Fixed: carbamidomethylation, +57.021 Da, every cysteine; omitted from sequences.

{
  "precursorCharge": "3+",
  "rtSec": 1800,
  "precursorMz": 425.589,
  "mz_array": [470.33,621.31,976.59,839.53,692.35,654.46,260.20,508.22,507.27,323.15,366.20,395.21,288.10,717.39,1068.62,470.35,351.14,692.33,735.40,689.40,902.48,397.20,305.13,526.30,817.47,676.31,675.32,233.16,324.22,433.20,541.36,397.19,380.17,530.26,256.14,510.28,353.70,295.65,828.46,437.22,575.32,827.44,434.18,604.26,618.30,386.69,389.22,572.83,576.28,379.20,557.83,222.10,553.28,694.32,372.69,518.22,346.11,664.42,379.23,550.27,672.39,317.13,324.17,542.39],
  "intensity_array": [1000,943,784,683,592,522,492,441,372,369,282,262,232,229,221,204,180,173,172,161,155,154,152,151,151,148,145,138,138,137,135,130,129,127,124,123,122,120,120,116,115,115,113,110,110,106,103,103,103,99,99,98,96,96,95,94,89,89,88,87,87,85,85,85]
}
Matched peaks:
ion	m/z
y2	260.20
y4	470.33
y6	654.46
y8	839.53
y9	976.59
b6	621.31
b9	902.48
y11-17^2+	572.83
GQH internal	323.15
GQHG internal	380.17
Peptide call: IGQHGQLAPLLK (99%)
PTMs: none
Elemental formula: C58H99N17O15
Theoretical neutral mass: 1273.7507 Da
Cleavages seen: 6 of 11
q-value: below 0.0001
Protein match: Phosphoenolpyruvate carboxylase (ppc, Q9A871)
Residues: 240-251
Taxon: Caulobacter vibrioides
Measured neutral mass: 1273.745 Da

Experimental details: The sample comes from Caulobacter vibrioides NA1000. Protease used: trypsin. The data come from timsTOF Pro.